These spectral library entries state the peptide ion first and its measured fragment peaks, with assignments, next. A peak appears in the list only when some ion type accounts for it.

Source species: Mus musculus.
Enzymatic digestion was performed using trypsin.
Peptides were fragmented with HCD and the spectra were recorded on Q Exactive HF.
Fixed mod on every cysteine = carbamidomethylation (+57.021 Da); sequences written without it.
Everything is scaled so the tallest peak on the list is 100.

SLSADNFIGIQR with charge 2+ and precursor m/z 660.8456
(120.081, 23%) [Imm-F]
(131.081, 7%) [SA-CO internal]
(159.075, 8%) [SA internal]
(173.128, 100%) [a2]
(175.118, 19%) [y1]
(201.123, 33%) [b2]
(202.081, 3%) [DN-CO internal]
(230.074, 3%) [DN internal]
(262.118, 3%) [NF internal]
(270.145, 11%) [b3-H2O]
(274.102, 7%) [SAD internal]
(286.150, 6%) [y2-NH3]
(288.153, 6%) [b3]
(303.175, 12%) [y2]
(473.281, 44%) [y4]
(586.364, 32%) [y5]
(733.430, 14%) [y6]
(847.474, 25%) [y7]
(962.500, 24%) [y8]
(1033.539, 17%) [y9]
(1120.571, 40%) [y10]
P(correct): 99%

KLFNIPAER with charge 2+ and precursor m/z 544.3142
(120.081, 32%) [Imm-F]
(141.102, 11%) [PA-CO internal]
(158.092, 9%) [y1-NH3]
(169.097, 6%) [PA internal]
(175.118, 51%) [y1]
(200.138, 7%) [NI-CO internal]
(224.175, 14%) [b2-H2O]
(225.159, 6%) [b2-NH3]
(228.133, 4%) [NI internal]
(242.185, 10%) [b2]
(261.158, 3%) [LF internal]
(262.118, 12%) [FN internal]
(298.140, 4%) [PAE internal]
(371.241, 8%) [b3-H2O]
(375.200, 10%) [y3]
(455.224, 25%) [y4-NH3]
(472.249, 67%) [y4]
(486.269, 4%) [b4-NH3]
(585.332, 16%) [y5]
(699.376, 35%) [y6]
(846.442, 100%) [y7]
(959.526, 45%) [y8]
P(correct): 99%

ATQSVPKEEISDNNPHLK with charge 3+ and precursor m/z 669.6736
(129.102, 100%) [y1-H2O]
(130.086, 24%) [y1-NH3]
(145.097, 29%) [a2]
(147.112, 46%) [y1]
(155.081, 30%) [b2-H2O]
(173.092, 27%) [b2]
(260.196, 17%) [y2]
(283.139, 23%) [b3-H2O]
(355.198, 16%) [PKE internal]
(370.170, 21%) [b4-H2O]
(397.251, 15%) [y3]
(484.241, 21%) [PKEE internal]
(494.308, 45%) [y4]
(597.323, 33%) [PKEEI internal]
(684.352, 16%) [PKEEIS internal]
(722.395, 37%) [y6]
(752.367, 14%) [y13-NH3^2]
(760.885, 62%) [y13^2]
(837.419, 32%) [y7]
(924.448, 84%) [y8]
(970.481, 16%) [b9]
(1295.618, 20%) [y11]
P(correct): 99%

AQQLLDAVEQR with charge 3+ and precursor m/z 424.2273
(158.091, 24%) [y1-NH3]
(175.118, 100%) [y1]
(183.075, 15%) [b2-NH3]
(200.102, 21%) [b2]
(303.176, 30%) [y2]
(328.159, 21%) [b3]
(432.216, 40%) [y3]
(441.245, 7%) [b4]
(531.285, 20%) [y4]
(602.320, 7%) [y5]
(717.348, 13%) [y6]
P(correct): 99%

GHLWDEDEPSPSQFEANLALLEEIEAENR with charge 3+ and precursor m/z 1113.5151
(120.081, 15%) [Imm-F]
(157.097, 7%) [PS-CO internal]
(175.118, 17%) [y1]
(185.091, 13%) [PS internal]
(186.087, 6%) [AN internal]
(195.087, 27%) [b2]
(243.134, 7%) [LE internal]
(245.076, 6%) [DE internal]
(272.135, 10%) [y2-NH3]
(277.118, 11%) [FE internal]
(289.160, 37%) [y2]
(295.139, 14%) [PSQ-H2O internal]
(299.170, 11%) [ANL internal]
(308.171, 33%) [b3]
(313.150, 21%) [PSQ internal]
(372.177, 6%) [LEE internal]
(418.203, 16%) [y3]
(460.219, 6%) [PSQF internal]
(462.197, 6%) [FEAN internal]
(489.240, 47%) [y4]
(494.249, 10%) [b4]
(497.231, 6%) [PSPSQ internal]
(589.258, 12%) [PSQFE internal]
(609.272, 14%) [b5]
(618.282, 40%) [y5]
(660.297, 7%) [PSQFEA internal]
(731.368, 34%) [y6]
(738.315, 12%) [b6]
(813.348, 8%) [b14^2]
(842.404, 7%) [y7-H2O]
(853.344, 22%) [b7]
(860.408, 46%) [y7]
(954.388, 8%) [a8]
(964.375, 7%) [b8-H2O]
(982.386, 55%) [b8]
(989.449, 100%) [y8]
(1026.944, 11%) [b18^2]
(1102.533, 95%) [y9]
(1148.458, 20%) [b10-H2O]
(1166.470, 35%) [b10]
(1215.618, 75%) [y10]
(1286.656, 87%) [y11]
(1399.736, 16%) [y12]
(1478.617, 14%) [b13]
(1513.775, 20%) [y13]
(1584.814, 15%) [y14]
(1625.666, 6%) [b14]
P(correct): 99%